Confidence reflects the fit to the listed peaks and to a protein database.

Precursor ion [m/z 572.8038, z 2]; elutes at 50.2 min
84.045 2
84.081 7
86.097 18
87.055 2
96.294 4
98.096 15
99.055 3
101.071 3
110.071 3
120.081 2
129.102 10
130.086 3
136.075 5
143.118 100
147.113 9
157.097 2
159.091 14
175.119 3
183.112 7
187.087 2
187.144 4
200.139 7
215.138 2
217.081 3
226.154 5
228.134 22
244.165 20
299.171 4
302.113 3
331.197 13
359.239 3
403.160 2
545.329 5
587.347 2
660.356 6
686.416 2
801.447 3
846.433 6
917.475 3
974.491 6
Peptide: [+57.0215]-LGAWDTLSPK
Confidence: fairly high
Next best: none close
Calculated monoisotopic mass: 1143.5924 Da
Precursor mass error: +0.5 ppm
Bonds covered: 8 of 9
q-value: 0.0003
Precursor neutral mass: 1143.593 Da
Peak labels:
- immonium K-NH3, 84.081
- immonium L/I, 86.097
- y1-H2O, 129.102
- y1-NH3, 130.086
- a1, 143.118
- y1, 147.113
- immonium W, 159.091
- int. TL-CO, 187.144
- a2, 200.139
- int. TL, 215.138
- int. DT, 217.081
- y2-H2O, 226.154
- b2, 228.134
- y2, 244.165
- b3, 299.171
- int. WD, 302.113
- y3, 331.197
- int. WDT, 403.160
- y5, 545.329
- y6, 660.356
- y7, 846.433
- y8, 917.475
- y9, 974.491

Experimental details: Sample organism: Escherichia coli. Protein digestion was performed with trypsin. The instrument in this experiment was Q Exactive; ions were fragmented by HCD.